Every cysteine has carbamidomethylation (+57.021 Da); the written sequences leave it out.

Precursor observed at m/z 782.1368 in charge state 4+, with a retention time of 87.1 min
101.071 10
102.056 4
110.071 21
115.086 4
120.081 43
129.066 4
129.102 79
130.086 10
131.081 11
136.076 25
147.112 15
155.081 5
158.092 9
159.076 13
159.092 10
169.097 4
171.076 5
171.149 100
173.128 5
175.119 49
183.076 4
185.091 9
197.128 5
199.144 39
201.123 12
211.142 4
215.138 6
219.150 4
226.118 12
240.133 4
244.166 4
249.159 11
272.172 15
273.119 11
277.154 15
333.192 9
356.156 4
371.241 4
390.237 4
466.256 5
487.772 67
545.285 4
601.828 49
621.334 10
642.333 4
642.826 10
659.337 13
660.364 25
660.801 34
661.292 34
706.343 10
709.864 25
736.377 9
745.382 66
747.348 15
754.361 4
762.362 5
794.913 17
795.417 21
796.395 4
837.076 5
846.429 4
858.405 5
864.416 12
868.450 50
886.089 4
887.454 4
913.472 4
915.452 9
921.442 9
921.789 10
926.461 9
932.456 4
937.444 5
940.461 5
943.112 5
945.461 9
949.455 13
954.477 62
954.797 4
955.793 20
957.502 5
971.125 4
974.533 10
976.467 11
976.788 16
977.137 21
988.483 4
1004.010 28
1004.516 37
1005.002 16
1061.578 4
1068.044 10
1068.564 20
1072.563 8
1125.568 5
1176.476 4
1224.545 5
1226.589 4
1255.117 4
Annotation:
y1 +R 175.119
y6 660.364
y9 +TGR 974.533
y9++ 487.772
y10++ +D 545.285
y11++ +L 601.828
y12++ +D 659.337
y13++ +T 709.864
y14++ +A 745.382
y15++ +V 794.913
y16++ +F 868.450
y18++ +GD 954.477
y19++ +V 1004.010
y20++ +K 1068.044
y21++ +D 1125.568
y28+++ 976.467
b2 +VV 199.144
y1-NH3 158.092
y9-NH3 957.502
y14-H2O++ 736.377
y18-H2O++ 945.461
a2 171.149
int. TG-CO 131.081
int. TG 159.076
int. VT-CO 173.128
int. PS 185.091
int. VT 201.123
int. TGN 273.119
immonium F 120.081
y15++ isotope 795.417
y19++ isotope 1004.516
Top candidate: VVTGNM(ox)GSNDKVGDFVATDLDTGRPSTTVR
Conf.: very high
Modified residues: oxidation on M6
Elemental formula: C129H213N39O49S
Matched intensity: 55%
Protein match: Desmoglein-1 (DSG1, Q02413)
Order not fixed by the main ion series: T3-N9, G13-D14, T22-R24, P25-V29

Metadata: Species sampled: Homo sapiens. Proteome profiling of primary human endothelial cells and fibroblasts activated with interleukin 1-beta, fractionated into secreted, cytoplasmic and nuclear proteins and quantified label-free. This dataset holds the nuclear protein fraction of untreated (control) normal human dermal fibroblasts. Conditions of this sample: material: primary fibroblasts; treatment: untreated control; extract: nuclear protein fraction; method: LC-MS/MS Q Exactive, data-dependent, label-free. The data were collected using HCD fragmentation.